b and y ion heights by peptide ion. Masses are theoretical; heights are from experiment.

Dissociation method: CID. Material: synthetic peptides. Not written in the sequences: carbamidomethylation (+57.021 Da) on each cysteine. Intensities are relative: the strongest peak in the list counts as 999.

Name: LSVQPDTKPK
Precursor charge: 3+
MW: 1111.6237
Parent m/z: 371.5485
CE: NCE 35
ProductMz	Relative intensity	ion
685.388	240	y6
640.330	40	b6
500.277	999	y9(2+)
473.308	40	y4
456.761	859	y8(2+)
428.250	50	b4
407.227	70	y7(2+)
343.198	110	y6(2+)
244.166	30	y2
237.158	210	y4(2+)
201.123	200	b2

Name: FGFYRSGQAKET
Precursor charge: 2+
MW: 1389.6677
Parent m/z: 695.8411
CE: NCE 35
ProductMz	Relative intensity	ion
1142.574	70	b10
1039.517	20	y9
1014.479	270	b9
943.442	140	b8
876.453	20	y8
815.383	20	b7
758.362	20	b6
720.352	20	y7
671.330	70	b5
636.312	999	b11(2+)
633.320	10	y6
622.307	90	y11(2+)
593.796	40	y10(2+)
571.791	80	b10(2+)
520.262	20	y9(2+)
472.225	10	b8(2+)
448.240	20	y4
377.203	30	y3
352.166	20	b3

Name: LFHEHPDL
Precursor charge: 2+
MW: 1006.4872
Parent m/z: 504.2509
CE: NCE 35
ProductMz	Relative intensity	ion
894.410	50	y7
876.400	20	b7
761.373	20	b6
747.342	529	y6
664.320	679	b5
610.283	190	y5
527.261	50	b4
481.241	140	y4
447.709	569	y7(2+)
438.704	819	b7(2+)
398.219	190	b3
381.190	40	b6(2+)
374.175	999	y6(2+)
344.182	809	y3
261.160	160	b2
247.129	30	y2

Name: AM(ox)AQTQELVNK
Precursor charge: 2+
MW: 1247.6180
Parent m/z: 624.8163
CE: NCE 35
ProductMz	Relative intensity	ion
1102.520	130	b10
1030.553	999	y9
988.477	509	b9
959.516	260	y8
889.408	250	b8
831.457	519	y7
776.324	110	b7
730.409	230	y6
647.282	70	b6
602.351	270	y5
589.298	130	y10(2+)
519.223	100	b5
515.780	50	y9(2+)
473.308	220	y4
418.175	110	b4
360.224	270	y3
290.117	100	b3
261.156	320	y2
219.080	190	b2

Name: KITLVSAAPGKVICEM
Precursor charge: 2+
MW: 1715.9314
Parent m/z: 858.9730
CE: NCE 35
ProductMz	Relative intensity	ion
1588.844	20	y15
1475.760	60	y14
1438.845	40	b14
1374.712	50	y13
1278.814	260	b13
1261.628	90	y12
1165.730	110	b12
1162.559	330	y11
1075.527	150	y10
1066.662	50	b11
1004.490	240	y9
938.567	30	b10
933.453	619	y8
881.545	40	b9
836.400	120	y7
794.925	350	y15(2+)
784.493	999	b8
779.379	20	y6
738.383	40	y14(2+)
719.926	90	b14(2+)
713.456	200	b7
687.860	10	y13(2+)
651.284	30	y5
642.419	90	b6
639.911	40	b13(2+)
631.318	20	y12(2+)
583.369	30	b12(2+)
581.783	20	y11(2+)
555.386	140	b5
552.216	50	y4
538.267	10	y10(2+)
533.835	30	b11(2+)
502.749	20	y9(2+)
469.787	30	b10(2+)
467.230	30	y8(2+)
456.318	50	b4
441.276	10	b9(2+)
439.132	100	y3
343.234	40	b3

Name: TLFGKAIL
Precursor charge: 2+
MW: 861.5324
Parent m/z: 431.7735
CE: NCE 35
ProductMz	Relative intensity	ion
731.445	140	b7
648.408	999	y6
618.361	10	b6
501.340	110	y5
366.226	20	b7(2+)
362.207	50	b3
324.708	30	y6(2+)
215.139	360	b2
132.102	20	y1

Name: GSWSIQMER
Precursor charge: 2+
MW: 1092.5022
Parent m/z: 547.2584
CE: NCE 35
ProductMz	Relative intensity	ion
949.456	50	y7
919.398	140	b8
790.355	140	b7
763.377	589	y6
676.345	340	y5
659.315	140	b6
563.261	939	y4
531.256	270	b5
518.748	100	y8(2+)
475.232	999	y7(2+)
435.202	370	y3
418.172	160	b4
382.192	20	y6(2+)
331.140	60	b3
304.162	180	y2
175.119	70	y1

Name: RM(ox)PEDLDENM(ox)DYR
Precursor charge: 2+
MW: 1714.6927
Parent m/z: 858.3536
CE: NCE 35
ProductMz	Relative intensity	ion
1378.525	583	b11
1315.511	333	y10
1186.468	83	y9
1071.441	500	y8
1002.420	83	b8
873.377	333	b7
843.330	500	y6
714.288	83	y5
645.266	500	b5
338.182	999	y2

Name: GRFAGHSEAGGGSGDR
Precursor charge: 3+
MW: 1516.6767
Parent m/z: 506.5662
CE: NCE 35
ProductMz	Relative intensity	ion
892.375	205	y10
805.344	205	y9
676.301	768	y8
672.290	205	b15(2+)
652.784	51	y14(2+)
626.316	384	b6
605.264	973	y7
586.266	26	b13(2+)
548.242	307	y6
542.750	77	b12(2+)
515.221	26	y11(2+)
514.239	77	b11(2+)
491.221	205	y5
489.257	230	b5
485.728	410	b10(2+)
457.217	999	b9(2+)
446.691	51	y10(2+)
434.199	77	y4
432.235	26	b4
421.699	819	b8(2+)
357.178	435	b7(2+)
347.167	51	y3
313.662	359	b6(2+)
216.621	51	b4(2+)
175.119	102	y1